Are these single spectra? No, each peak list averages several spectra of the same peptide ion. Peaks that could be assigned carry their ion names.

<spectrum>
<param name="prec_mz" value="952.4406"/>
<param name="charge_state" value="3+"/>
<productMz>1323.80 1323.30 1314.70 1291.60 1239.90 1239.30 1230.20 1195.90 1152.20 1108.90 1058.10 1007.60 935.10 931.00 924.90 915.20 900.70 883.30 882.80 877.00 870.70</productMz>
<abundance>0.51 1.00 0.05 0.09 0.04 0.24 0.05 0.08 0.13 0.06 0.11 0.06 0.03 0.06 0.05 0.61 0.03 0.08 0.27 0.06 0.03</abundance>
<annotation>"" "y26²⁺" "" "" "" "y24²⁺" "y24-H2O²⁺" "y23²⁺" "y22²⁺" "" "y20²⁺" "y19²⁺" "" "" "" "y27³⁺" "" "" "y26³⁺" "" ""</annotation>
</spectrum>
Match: LPPASSSTTSGASNTSSTSQGDIM(+15.99)DQRR
Reliability: very likely
Modifications: oxidation on M24
Calculated monoisotopic mass: 2854.2999 Da
Explained intensity: 70%
Backbone bonds with an ion: 7 of 27
Organism: Escherichia coli
Order not fixed by the main ion series: P3-A4, S7-T8, S10-R28

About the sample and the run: The sample originates from Escherichia coli. The fragments were produced by CID. Fragment m/z values are accurate only to about 0.5.